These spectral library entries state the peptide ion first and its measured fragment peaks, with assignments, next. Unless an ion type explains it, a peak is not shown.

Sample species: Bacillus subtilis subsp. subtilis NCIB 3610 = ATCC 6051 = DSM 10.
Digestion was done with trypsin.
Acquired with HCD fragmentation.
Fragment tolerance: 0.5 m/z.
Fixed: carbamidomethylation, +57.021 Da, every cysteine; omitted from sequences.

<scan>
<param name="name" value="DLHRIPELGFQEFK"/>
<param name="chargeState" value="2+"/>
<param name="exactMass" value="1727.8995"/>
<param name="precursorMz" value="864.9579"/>
<mass>201.0 294.2 348.1 366.2 405.2 423.1 431.3 505.2 506.2 516.5 522.2 523.3 534.2 535.2 551.1 607.2 618.3 635.2 755.3 861.3 868.3 974.5 1031.3 1094.4 1178.6</mass>
<height>10 100 10 19 41 19 14 19 8 49 52 25 19 6 10 16 11 34 10 25 8 12 13 12 18</height>
<label>"a2" "y2" "b3-H2O" "b3" "y3-H2O" "y3" "b7²⁺" "b4-NH3" "b4-NH3 M+1" "b9²⁺" "b4" "b4 M+1" "y4-NH3" "y4-NH3 M+1" "y4" "a5" "b5-NH3" "b5" "y6" "b7" "y7" "b8" "b9" "y9" "b10"</label>
</scan>
Assignment confidence: 99%

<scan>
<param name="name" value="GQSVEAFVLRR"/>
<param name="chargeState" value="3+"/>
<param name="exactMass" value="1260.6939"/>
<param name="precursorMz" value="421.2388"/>
<mass>345.9 381.4 409.9 427.2 428.2 437.0 444.2 445.8 495.4 526.3 527.4 530.0 539.0</mass>
<height>4 24 13 4 1 10 2 36 23 4 1 5 100</height>
<label>"y5²⁺" "y6²⁺" "b8²⁺" "y3-NH3" "y3-NH3 M+1" "y7-H2O²⁺" "y3" "y7²⁺" "y8²⁺" "y4-NH3" "y4-NH3 M+1" "y9-H2O²⁺" "y9²⁺"</label>
</scan>
Assignment confidence: 99%

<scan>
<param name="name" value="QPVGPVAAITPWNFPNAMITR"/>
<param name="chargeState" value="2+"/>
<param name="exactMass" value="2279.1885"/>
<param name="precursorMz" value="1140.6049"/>
<mass>208.1 226.1 276.2 307.2 308.1 325.3 364.2 365.1 366.1 382.1 389.2 462.1 463.3 520.3 560.2 561.2 562.2 578.2 632.2 633.3 702.2 703.3 704.3 802.3 803.3 917.6 949.4 950.4 1063.5 1064.4</mass>
<height>28 34 13 11 25 56 18 43 11 8 13 20 5 9 9 100 36 9 69 20 8 24 9 35 20 14 13 10 8 6</height>
<label>"b2-H2O" "b2" "y2" "b3-H2O" "b3-NH3" "b3" "b4-H2O" "b4-NH3" "b4-NH3 M+1" "b4" "y3" "b5-NH3" "b5-NH3 M+1" "y4" "b6-H2O" "b6-NH3" "b6-NH3 M+1" "b6" "b7-NH3" "b7-NH3 M+1" "b8-H2O" "b8-NH3" "b8-NH3 M+1" "y7" "y7 M+1" "b10-NH3" "y8" "y8 M+1" "y9" "y9 M+1"</label>
</scan>
Assignment confidence: 99%